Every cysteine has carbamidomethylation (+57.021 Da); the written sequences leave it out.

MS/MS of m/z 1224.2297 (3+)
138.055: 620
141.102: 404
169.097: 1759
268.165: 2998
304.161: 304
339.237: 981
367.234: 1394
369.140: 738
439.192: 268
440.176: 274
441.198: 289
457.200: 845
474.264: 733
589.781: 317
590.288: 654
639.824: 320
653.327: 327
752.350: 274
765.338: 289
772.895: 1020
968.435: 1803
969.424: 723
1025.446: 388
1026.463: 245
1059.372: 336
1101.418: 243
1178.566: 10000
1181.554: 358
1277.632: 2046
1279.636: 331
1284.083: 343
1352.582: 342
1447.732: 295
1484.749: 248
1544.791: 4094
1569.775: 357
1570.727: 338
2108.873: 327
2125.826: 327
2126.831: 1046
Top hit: QEQAPVEDAGPTGANEDDSDVPAVVPLSEYDAVER selected as M+1 (prob. 90%)
Modifications: none | Formula: C154H237N41O63 | Calculated mass: 3668.6602 Da | Intensity explained: 85% | Bond coverage: 12 of 34 | Taxon: Homo sapiens | Precursor neutral mass: 3669.667 Da (M+1 peak) | Order not fixed by the main ion series: Q1-A4, P5-V6, E7-A9, P11-V21, A23-V24, P26-S28, Y30-D31, A32-V33, E34-R35
Labelled peaks: 1178.566 (y10), 1544.791 (y14), 268.165 (internal APV), 1277.632 (y11), 968.435 (b9), 169.097 (internal AP), 367.234 (internal VPAV), 2126.831 (b21 isotope), 772.895 (y14 2+), 457.200 (b4), 369.140 (b3-NH3), 474.264 (y4), 590.288 (y10 2+ isotope), 141.102 (internal AP-CO), 1025.446 (b10), 2125.826 (b21), 2108.873 (b21-NH3), 653.327 (b6), 589.781 (y10 2+), 304.161 (y2), 1447.732 (y13), 441.198 (y7 2+), 765.338 (b7-NH3), 752.350 (y6), 440.176 (b4-NH3), 439.192 (b4-H2O)

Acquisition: Species of origin: Homo sapiens. Sample conditions: fraction: 06. Proteins were subjected to digestion with trypsin. Fragmentation: HCD.